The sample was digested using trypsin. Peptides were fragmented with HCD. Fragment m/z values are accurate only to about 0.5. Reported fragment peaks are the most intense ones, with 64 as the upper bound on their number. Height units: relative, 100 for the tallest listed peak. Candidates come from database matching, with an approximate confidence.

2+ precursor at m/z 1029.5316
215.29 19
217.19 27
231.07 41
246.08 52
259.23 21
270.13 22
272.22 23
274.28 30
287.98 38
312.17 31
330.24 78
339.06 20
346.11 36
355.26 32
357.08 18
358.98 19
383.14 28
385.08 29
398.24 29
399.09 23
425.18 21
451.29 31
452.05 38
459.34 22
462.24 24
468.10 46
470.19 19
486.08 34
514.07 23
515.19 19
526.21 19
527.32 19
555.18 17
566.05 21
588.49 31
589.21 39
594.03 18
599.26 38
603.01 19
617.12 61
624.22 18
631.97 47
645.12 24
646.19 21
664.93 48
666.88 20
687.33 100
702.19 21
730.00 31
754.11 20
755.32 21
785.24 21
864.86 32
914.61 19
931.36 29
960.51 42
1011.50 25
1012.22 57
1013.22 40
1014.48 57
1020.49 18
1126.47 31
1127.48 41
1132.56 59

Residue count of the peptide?
19 residues in total.

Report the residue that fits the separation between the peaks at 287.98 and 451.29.
Peak-to-peak difference 163.31; matches tyrosine (Y), residue mass 163.06.

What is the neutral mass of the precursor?
2057.049 Da. Working: subtract the proton mass 1.00728 from the m/z, then multiply by 2.

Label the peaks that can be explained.
- y2+, 287.98
- y3+, 451.29
- y4+, 588.49
- y5+, 687.33
- y8+, 960.51
- y10+, 1132.56
- y12++, 664.93
- y16++, 864.86
- b3+, 330.24
- b4+, 459.34
- b6+, 617.12
- y2-H2O+, 270.13
- b3-H2O+, 312.17
- b6-H2O+, 599.26
- a7+, 702.19
- p-H2O++, 1020.49

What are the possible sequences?
* LSEETGIPVTATGDVHYIR, 99%

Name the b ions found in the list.
b3, b4 and b6.

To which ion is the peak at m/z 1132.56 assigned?
Peak m/z 1132.56 -> y10+: the last 10 residues (TATGDVHYIR), charge 1+.